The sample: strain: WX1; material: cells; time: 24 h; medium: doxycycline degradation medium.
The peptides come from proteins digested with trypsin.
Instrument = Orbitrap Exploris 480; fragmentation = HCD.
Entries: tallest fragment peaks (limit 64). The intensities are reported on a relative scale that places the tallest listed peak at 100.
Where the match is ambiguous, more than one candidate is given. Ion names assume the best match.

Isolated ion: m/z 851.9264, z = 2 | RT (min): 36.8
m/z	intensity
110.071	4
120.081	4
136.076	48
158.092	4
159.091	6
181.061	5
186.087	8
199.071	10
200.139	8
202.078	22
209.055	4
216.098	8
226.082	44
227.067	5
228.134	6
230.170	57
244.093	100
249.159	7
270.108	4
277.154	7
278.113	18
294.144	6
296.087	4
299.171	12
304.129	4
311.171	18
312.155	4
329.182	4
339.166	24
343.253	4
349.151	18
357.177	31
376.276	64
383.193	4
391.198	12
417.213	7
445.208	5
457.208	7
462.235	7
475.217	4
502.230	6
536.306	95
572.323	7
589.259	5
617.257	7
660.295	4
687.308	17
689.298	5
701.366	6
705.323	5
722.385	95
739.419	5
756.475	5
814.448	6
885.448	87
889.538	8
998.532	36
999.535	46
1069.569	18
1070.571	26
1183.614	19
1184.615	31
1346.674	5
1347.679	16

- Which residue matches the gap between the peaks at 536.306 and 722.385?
  A residue mass of 186.079, that of tryptophan (W), matches the observed gap of 186.079.

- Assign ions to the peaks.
    376.276 y1 +K[+229.1629]
  536.306 y2 +C[+57.0215]
  722.385 y3 +W
  885.448 y4 +Y
  998.532 y5 +L
  1069.569 y6 +A
  1183.614 y7 +N
  1346.674 y8 +Y
  244.093 b2 +EN
  357.177 b3 +L
  705.323 b6 +YNA
  226.082 b2-H2O
  227.067 b2-NH3
  339.166 b3-H2O
  502.230 b4-H2O
  617.257 b5-NH3
  687.308 b6-H2O
  216.098 a2
  329.182 a3
  158.092 int(NA-CO)
  186.087 int(NA)
  200.139 int(NL-CO)
  228.134 int(NL)
  249.159 int(LY-CO)
  277.154 int(LY)
  278.113 int(YN)
  299.171 int(NAL)
  349.151 int(YNA)
  391.198 int(NLY)
  462.235 int(LYNA)
  136.076 immonium Y
  159.091 immonium W
  230.170 whole tag

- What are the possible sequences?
  ENLYNALYWC[+57.0215]K[+229.1629] (very high)

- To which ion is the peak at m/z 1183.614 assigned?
  The annotation at m/z 1183.614 is y7, which stands for the last 7 residues (NALYWCK), charge 1+.

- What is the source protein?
  STAS/SEC14 domain-containing protein (EG352_21115, A0A4U8W1Y2, Chryseobacterium indologenes), residues 109 to 119 (other genes whose proteins hold it: 2).

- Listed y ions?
  y1, y2, y3, y4, y5, y6, y7 and y8.